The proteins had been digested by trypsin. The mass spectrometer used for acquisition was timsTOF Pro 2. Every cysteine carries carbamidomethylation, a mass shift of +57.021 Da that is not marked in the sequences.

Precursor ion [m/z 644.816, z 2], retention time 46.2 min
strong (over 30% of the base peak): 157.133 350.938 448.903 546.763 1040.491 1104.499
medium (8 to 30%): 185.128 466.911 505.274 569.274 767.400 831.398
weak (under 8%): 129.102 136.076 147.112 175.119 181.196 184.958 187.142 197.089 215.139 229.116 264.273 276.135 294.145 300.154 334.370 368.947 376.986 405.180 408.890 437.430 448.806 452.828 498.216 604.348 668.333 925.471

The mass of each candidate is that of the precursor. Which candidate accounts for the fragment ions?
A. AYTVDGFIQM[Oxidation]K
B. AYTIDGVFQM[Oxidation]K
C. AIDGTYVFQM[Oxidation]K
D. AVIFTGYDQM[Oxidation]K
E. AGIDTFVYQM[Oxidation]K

Answer: C
Tally of matched b and y ions: 2 for A, 4 for B, 8 for C, 2 for D and 3 for E.

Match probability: 99%
Peaks accounted for: y1 147.112; y2 294.145; y4 569.274; y5 668.333; y6 831.398; y9 1104.499; b2 185.128; b3 300.154; y1-18 129.102; y2-18 276.135; y3-17 405.180; y4-64 505.274; y6-64 767.400; y8-64 925.471; a2 157.133; int(ID) 229.116; imm. Y 136.076